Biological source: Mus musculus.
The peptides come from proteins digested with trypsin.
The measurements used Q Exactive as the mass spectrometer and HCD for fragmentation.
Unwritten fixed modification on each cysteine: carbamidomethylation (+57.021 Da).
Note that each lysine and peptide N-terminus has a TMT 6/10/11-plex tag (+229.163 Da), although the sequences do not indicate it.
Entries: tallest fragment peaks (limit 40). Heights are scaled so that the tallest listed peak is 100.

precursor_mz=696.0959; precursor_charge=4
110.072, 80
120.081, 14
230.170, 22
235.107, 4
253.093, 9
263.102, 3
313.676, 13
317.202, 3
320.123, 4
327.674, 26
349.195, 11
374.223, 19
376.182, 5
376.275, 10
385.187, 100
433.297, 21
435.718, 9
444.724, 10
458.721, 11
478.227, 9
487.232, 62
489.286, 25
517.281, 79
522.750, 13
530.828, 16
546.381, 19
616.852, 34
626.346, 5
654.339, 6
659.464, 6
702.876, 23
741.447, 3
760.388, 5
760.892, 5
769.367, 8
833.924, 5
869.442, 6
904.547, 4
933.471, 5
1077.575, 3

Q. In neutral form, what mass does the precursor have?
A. Neutral mass = 4 × (m/z − 1.00728) = 2780.354 Da.

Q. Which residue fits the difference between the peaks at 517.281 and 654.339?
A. A residue mass of 137.059, that of histidine (H), matches the observed gap of 137.058.

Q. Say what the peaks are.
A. y1 = 376.275 | y2 = 433.297 | y3 = 546.381 | y4 = 659.464 | y6 = 904.547 | y7^2+ = 530.828 | y9^2+ = 616.852 | y11^2+ = 702.876 | y12^2+ = 760.388 | y13^2+ = 833.924 | y14^2+ = 869.442 | y16^2+ = 933.471 | b1 = 317.202 | b2 = 374.223 | b3 = 517.281 | b4 = 654.339 | b4^2+ = 327.674 | b5 = 769.367 | b5^2+ = 385.187 | b6^2+ = 458.721 | b7^2+ = 487.232 | b8^2+ = 522.750 | b5-H2O^2+ = 376.182 | b7-H2O^2+ = 478.227 | a3 = 489.286 | a4 = 626.346 | DF-CO internal = 235.107 | HD internal = 253.093 | DF internal = 263.102 | DFG internal = 320.123 | imm(H) = 110.072 | imm(F) = 120.081 | intact tag = 230.170 | y12^2+ isotope = 760.892

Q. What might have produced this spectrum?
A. {"SGE(me)HDFGAAFDGDGDRNMILGK": "good"}

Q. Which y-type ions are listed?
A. y1, y2, y3, y4, y6, y7, y9, y11, y12, y13, y14 and y16.

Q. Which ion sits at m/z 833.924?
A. The peak at m/z 833.924 is y13^2+: the last 13 residues (FDGDGDRNMILGK), charge 2+.

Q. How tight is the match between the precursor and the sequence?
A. The m/z should be 696.0971 in theory, so the error is -1.8 ppm.

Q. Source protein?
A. Phosphoglucomutase-1 (Pgm1, Q9D0F9), residues 278 to 299.